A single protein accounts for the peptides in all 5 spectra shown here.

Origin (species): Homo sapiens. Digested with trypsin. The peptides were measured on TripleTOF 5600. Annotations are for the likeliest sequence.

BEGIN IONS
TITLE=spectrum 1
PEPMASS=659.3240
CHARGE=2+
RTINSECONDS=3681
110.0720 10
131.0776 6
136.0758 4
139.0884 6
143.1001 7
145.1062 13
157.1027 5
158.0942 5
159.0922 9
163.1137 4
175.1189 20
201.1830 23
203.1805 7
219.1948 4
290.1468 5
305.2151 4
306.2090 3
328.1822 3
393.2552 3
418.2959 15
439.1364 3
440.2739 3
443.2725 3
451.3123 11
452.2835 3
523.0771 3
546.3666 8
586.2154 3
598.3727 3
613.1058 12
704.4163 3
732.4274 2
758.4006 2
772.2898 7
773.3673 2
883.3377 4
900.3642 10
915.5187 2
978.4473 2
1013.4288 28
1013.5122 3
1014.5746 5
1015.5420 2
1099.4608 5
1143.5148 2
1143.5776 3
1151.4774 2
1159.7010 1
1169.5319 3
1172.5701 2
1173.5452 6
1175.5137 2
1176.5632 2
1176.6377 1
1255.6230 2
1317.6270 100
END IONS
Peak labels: 175.1189 is y1 | 418.2959 is b1 | 900.3642 is y6 | 159.0922 is immonium W | 772.2898 is y5 | 158.0942 is y1-NH3 | 290.1468 is y2 | 305.2151 is whole tag | 883.3377 is y6-NH3 | 439.1364 is y3 | 586.2154 is y4 | 732.4274 is b3 | 1143.5148 is b6
Best match: [iTRAQ8plex]-LQWFC[Methylthio]DR
Estimated confidence: firm, 99%

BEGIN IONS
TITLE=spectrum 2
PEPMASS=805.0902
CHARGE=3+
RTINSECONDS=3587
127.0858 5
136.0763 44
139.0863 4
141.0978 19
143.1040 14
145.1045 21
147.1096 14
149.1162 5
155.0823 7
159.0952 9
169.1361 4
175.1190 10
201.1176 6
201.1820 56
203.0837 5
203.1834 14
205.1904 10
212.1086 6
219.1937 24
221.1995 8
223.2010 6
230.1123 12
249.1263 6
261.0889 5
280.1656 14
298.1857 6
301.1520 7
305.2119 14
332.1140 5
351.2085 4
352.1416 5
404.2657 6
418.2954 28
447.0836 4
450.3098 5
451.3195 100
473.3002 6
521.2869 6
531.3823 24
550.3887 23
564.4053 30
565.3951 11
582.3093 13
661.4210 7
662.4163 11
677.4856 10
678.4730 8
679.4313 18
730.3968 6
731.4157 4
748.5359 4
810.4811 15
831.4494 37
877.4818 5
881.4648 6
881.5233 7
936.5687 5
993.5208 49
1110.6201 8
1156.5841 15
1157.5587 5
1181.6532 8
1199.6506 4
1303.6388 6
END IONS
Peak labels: 451.3195 is y1 | 993.5208 is b6 | 136.0763 is immonium Y | 418.2954 is b1 | 531.3823 is b2 | 550.3887 is y2 | 679.4313 is y3 | 1156.5841 is b7 | 810.4811 is y4 | 305.2119 is whole tag | 230.1123 is TQ internal | 662.4163 is b3 | 1110.6201 is y7 | 301.1520 is TQA internal | 661.4210 is y3-H2O | 881.5233 is y5 | 249.1263 is FT internal | 1303.6388 is b8 | 261.0889 is ME internal | 203.0837 is AM internal
Best match: [iTRAQ8plex]-LLMSEDYFTQAMEVK[iTRAQ8plex]
Estimated confidence: firm, 99%

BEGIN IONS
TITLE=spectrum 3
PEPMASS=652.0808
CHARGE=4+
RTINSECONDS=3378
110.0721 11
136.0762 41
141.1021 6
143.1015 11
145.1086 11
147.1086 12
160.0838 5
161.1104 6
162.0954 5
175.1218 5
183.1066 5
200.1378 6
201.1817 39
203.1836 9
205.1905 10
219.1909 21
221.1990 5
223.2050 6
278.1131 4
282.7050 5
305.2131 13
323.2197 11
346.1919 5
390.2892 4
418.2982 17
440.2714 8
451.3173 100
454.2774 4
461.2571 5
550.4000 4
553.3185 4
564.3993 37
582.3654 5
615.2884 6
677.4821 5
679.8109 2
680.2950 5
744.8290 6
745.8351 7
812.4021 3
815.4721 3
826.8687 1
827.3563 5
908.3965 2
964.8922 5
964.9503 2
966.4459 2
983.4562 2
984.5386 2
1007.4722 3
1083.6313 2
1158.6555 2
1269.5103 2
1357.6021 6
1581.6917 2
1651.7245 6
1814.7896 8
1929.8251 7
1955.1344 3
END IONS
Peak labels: 451.3173 is y1 | 136.0762 is immonium Y | 564.3993 is y2 | 418.2982 is b1 | 305.2131 is whole tag | 1814.7896 is b11 | 1651.7245 is b10 | 1357.6021 is b8 | 615.2884 is b7++ | 744.8290 is b9++ | 282.7050 is y2++ | 677.4821 is y3 | 278.1131 is YN internal
Best match: [iTRAQ8plex]-LFEC[Methylthio]DRDQMYYNLLK[iTRAQ8plex]
Estimated confidence: firm, 99%

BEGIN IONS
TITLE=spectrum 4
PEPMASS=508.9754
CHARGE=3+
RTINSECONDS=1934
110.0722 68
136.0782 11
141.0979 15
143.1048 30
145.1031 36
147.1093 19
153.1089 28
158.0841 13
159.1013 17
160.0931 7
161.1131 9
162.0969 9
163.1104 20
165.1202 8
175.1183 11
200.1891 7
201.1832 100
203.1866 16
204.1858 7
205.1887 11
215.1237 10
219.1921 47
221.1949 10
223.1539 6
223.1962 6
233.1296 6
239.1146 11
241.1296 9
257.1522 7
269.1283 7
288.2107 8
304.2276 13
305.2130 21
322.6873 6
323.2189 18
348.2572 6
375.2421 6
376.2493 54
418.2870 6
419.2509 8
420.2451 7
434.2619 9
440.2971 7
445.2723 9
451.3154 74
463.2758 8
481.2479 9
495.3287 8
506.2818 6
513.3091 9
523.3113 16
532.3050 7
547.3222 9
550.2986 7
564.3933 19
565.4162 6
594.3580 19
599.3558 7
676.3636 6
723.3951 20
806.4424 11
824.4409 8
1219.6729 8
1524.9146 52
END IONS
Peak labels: 451.3154 is y1 | 110.0722 is immonium H | 376.2493 is b1 | 305.2130 is whole tag | 723.3951 is b4 | 594.3580 is b3 | 564.3933 is y2 | 523.3113 is b2 | 806.4424 is b5-H2O | 481.2479 is b6++ | 495.3287 is a2 | 824.4409 is b5 | 348.2572 is a1
Best match: [iTRAQ8plex]-AFAETHIK[iTRAQ8plex]
Estimated confidence: good, 90%

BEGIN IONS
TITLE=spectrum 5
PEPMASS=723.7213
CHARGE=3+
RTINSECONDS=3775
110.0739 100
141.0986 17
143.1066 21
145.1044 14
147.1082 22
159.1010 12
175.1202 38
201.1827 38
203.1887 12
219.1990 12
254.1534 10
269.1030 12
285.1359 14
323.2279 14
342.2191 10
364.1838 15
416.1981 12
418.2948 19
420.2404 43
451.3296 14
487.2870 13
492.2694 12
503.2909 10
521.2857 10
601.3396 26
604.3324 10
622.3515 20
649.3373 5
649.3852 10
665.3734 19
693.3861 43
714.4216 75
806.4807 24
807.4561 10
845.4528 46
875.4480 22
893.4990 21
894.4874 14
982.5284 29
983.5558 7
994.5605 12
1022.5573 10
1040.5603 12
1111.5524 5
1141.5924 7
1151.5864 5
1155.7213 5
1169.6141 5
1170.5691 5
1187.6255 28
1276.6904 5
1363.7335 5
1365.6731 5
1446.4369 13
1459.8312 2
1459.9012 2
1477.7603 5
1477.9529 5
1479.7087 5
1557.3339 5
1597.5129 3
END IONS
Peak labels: 110.0739 is immonium H | 714.4216 is y7 | 845.4528 is y8 | 420.2404 is b1 | 175.1202 is y1 | 982.5284 is y9 | 1187.6255 is b8 | 601.3396 is y6 | 875.4480 is y16++ | 893.4990 is b6 | 285.1359 is FH internal | 416.1981 is MLNG internal | 1040.5603 is b7 | 604.3324 is b3-H2O | 342.2191 is y3-NH3 | 521.2857 is b2 | 1022.5573 is b7-H2O | 1169.6141 is b8-H2O
Best match: [iTRAQ8plex]-DTTALSFFHMLNGAALR
Estimated confidence: firm, 99%

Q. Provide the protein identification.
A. Leucine-rich PPR motif-containing protein, mitochondrial (LRPPRC, P42704).

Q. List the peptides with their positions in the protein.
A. DTTALSFFHMLNGAALR (783-799), LQWFCDR (923-929), LFECDRDQMYYNLLK (949-963), LLMSEDYFTQAMEVK (1076-1090), AFAETHIK (1091-1098).

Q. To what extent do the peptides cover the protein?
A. Out of 1394 residues, 62; that is 4%.